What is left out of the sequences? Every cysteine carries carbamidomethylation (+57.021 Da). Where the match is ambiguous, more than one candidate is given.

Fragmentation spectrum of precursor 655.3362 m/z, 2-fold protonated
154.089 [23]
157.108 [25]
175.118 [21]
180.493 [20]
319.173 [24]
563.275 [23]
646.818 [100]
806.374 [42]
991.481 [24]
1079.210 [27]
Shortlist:
1) RAYIPNFESGR [90%]
Modifications: none | Formula: C58H88N18O17 | Theoretical neutral mass: 1308.6575 Da | Error: +0.3 ppm | Explained intensity: 72% | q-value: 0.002 | Taxon: Homo sapiens | Observed mass: 1308.658 Da | Order not shown by the fragments: R1-I4, P5-E8, S9-G10
Peak identities: {"y1 +R": 175.118, "y3 +SG": 319.173, "y7": 806.374, "b8": 991.481, "y1-H2O": 157.108, "p-NH3 2+": 646.818}

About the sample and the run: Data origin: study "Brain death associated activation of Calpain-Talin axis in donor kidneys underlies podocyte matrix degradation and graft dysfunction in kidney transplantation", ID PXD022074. In terms of species, the sample is from Homo sapiens. Digestion was done with trypsin. Mass spectrometer: Q Exactive HF.